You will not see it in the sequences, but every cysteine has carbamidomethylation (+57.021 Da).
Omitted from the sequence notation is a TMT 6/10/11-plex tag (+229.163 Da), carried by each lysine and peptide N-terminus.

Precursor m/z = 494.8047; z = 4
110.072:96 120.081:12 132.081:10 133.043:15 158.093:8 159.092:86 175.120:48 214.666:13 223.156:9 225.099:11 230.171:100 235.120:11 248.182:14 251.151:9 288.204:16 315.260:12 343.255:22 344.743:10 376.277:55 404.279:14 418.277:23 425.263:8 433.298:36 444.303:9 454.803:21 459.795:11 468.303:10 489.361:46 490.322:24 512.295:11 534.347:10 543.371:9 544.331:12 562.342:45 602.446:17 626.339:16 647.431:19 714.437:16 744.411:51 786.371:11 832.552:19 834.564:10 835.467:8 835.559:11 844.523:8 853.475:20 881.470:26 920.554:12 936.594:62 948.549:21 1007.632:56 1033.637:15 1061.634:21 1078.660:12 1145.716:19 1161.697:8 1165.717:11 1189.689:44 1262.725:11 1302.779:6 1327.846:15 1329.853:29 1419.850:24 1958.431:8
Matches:
  TLVMNKHVGHLLR (strong, 85%)
  something unlisted (very weak, 15%)
Molecular formula: C83[13C]8H156N24[15N]2O20S
Precursor mass error: -1.1 ppm
Bond coverage: 5 of 12
Source protein: Glutathione synthetase (GSS, P48637)
Location: 438-450
Taxon: Homo sapiens
Residues the ladder does not order: T1-L2, M4-K6, H7-L11
Fragment assignments:
110.072 96 imm H
120.081 12 n/a
132.081 10 n/a
133.043 15 n/a
158.093 8 y1-NH3
159.092 86 n/a
175.120 48 y1
214.666 13 n/a
223.156 9 n/a
225.099 11 n/a
230.171 100 tag ion
235.120 11 n/a
248.182 14 n/a
251.151 9 n/a
288.204 16 y2
315.260 12 n/a
343.255 22 n/a
344.743 10 n/a
376.277 55 n/a
404.279 14 n/a
418.277 23 n/a
425.263 8 n/a
433.298 36 n/a
444.303 9 b2
454.803 21 n/a
459.795 11 n/a
468.303 10 n/a
489.361 46 n/a
490.322 24 n/a
512.295 11 n/a
534.347 10 n/a
543.371 9 b3
544.331 12 n/a
562.342 45 n/a
602.446 17 n/a
626.339 16 n/a
647.431 19 n/a
714.437 16 n/a
744.411 51 n/a
786.371 11 n/a
832.552 19 n/a
834.564 10 n/a
835.467 8 n/a
835.559 11 n/a
844.523 8 n/a
853.475 20 n/a
881.470 26 n/a
920.554 12 n/a
936.594 62 n/a
948.549 21 n/a
1007.632 56 n/a
1033.637 15 n/a
1061.634 21 n/a
1078.660 12 n/a
1145.716 19 b6
1161.697 8 n/a
1165.717 11 n/a
1189.689 44 n/a
1262.725 11 n/a
1302.779 6 n/a
1327.846 15 n/a
1329.853 29 n/a
1419.850 24 n/a
1958.431 8 n/a

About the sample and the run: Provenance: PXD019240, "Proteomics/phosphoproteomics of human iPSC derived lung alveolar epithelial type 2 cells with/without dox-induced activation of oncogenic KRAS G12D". Taxon: Homo sapiens. Conditions of this sample: strain: iPSC line with NKX2-1 GFP and SFTPC tdTomato reporters; material: iPSC-derived alveolar epithelial type 2 cells; genotype: doxycycline-inducible KRAS G12D in AAVS1; extract: whole proteome; tmt mix: doxycycline vs vehicle. Protease for the digest: trypsin. Source instrument: Q Exactive HF-X. The software merged each recognised isotope cluster into one peak at charge 1.